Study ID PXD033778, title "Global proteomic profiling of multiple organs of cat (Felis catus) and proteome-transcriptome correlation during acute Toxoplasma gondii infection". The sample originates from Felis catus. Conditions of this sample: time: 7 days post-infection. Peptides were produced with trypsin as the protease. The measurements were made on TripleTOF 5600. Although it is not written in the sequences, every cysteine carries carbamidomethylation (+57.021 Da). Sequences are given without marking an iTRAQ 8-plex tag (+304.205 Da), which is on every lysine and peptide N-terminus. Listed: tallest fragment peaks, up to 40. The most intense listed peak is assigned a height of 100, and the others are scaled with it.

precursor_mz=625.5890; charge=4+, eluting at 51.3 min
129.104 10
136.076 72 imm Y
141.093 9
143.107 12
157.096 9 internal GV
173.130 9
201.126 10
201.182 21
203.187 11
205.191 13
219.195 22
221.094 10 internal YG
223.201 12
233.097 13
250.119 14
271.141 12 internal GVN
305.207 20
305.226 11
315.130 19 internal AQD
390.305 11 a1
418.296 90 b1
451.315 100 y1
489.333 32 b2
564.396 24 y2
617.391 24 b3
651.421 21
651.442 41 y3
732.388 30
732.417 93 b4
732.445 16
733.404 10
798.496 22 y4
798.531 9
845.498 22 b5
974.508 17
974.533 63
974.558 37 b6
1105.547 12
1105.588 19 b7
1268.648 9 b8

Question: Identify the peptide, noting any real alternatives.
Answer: IAQDLEMYGVNYFSIK (99%)

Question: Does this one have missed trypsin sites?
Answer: Zero.

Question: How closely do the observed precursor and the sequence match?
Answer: The m/z calculates to 625.5908, so the error is -2.9 ppm.

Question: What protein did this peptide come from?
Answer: FERM domain-containing protein (MSN, A0ABI7X2K5), residues 270 to 285.